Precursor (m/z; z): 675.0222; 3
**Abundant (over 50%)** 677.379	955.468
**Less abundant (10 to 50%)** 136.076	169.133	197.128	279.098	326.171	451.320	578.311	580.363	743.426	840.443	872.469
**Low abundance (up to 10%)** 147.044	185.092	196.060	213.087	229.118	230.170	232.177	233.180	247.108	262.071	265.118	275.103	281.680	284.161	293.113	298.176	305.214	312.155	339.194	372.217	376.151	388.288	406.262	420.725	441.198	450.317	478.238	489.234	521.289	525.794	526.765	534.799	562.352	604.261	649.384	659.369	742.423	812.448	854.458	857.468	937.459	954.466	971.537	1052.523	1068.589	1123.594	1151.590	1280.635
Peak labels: 451.320 [y1 +K(tmtpro)], 580.363 [y2 +E], 743.426 [y3 +Y], 372.217 [y3++], 872.469 [y4 +E], 971.537 [y5 +V], 1068.589 [y6 +P], 534.799 [y6++], 406.262 [b1 +(tmtpro)-T], 521.289 [b2 +D], 578.311 [b3 +G], 677.379 [b4 +V], 840.443 [b5 +Y], 955.468 [b6 +D], 1052.523 [b7 +P], 1151.590 [b8 +V], 1280.635 [b9 +E], 562.352 [y2-H2O], 281.680 [y2-H2O++], 854.458 [y4-H2O], 525.794 [y6-H2O++], 659.369 [b4-H2O], 937.459 [b6-H2O], 649.384 [a4], 812.448 [a5], 1123.594 [a8], 169.133 [internal PV-CO], 185.092 [internal DP-CO], 197.128 [internal PV], 213.087 [internal DP], 229.118 [internal VE], 265.118 [internal EY-CO], 275.103 [internal EY-H2O], 279.098 [internal YD], 293.113 [internal EY], 312.155 [internal DPV], 326.171 [internal PVE], 376.151 [internal YDP], 441.198 [internal DPVE], 489.234 [internal PVEY], 136.076 [immonium Y], 305.214 [tag ion]
Candidate: (tmtpro)-TDGVYDPVEYEK(tmtpro) (99%)
Mods: a TMTpro tag on the N-terminus and a TMTpro tag on K12
Theoretical neutral mass: 2022.0443 Da
Backbone bonds with an ion: 11 of 11
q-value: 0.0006
Protein's organism: Mus musculus
Precursor neutral mass: 2022.045 Da
Residues whose order the peaks leave open: none

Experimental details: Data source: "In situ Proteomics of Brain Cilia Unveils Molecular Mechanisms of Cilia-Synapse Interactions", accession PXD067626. This sample is of Mus musculus origin. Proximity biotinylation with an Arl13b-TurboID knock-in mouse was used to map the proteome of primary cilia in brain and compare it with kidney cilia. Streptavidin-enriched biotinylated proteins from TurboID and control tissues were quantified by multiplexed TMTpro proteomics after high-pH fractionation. Conditions of this sample: extract: streptavidin-enriched biotinylated proteins; fraction: fraction 3. Proteolysis: trypsin. Frag. method: HCD.